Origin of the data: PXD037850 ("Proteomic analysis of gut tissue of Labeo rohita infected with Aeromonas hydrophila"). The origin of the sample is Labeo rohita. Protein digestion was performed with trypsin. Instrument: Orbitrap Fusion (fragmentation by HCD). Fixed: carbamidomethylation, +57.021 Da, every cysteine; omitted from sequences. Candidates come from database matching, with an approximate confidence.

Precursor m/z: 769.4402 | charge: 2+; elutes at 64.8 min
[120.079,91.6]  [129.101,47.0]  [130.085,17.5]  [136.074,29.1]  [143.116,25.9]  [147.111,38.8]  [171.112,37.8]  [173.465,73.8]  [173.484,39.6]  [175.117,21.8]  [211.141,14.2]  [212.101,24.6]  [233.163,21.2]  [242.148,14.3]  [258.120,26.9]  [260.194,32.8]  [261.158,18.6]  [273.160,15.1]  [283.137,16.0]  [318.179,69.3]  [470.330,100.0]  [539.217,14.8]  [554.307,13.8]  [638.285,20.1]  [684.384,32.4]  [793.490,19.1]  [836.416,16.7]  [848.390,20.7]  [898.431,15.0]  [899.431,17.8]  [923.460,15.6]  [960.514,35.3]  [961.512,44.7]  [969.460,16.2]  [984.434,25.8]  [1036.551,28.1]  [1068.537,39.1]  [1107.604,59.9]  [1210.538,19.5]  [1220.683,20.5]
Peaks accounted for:
470.330 y(4)
120.079 imm(F)
318.179 b(3)
1107.604 y(10)
129.101 y(1)-H2O
1068.537 b(10)
147.111 y(1)
171.112 b(2)
260.194 y(2)
684.384 y(12)^2
143.116 a(2)
233.163 int. FL-CO
1220.683 y(11)
793.490 y(7)
261.158 int. FL
130.085 y(1)-NH3
969.460 b(9)
211.141 int. PI
554.307 y(10)^2
Matches:
1. AVFLADQSHVPILK - very high
Modifications: none | Error: -0.4 ppm | Share of listed intensity explained: 57% | Cleavages seen: 8 of 13 | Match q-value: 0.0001 | Observed mass: 1536.866 Da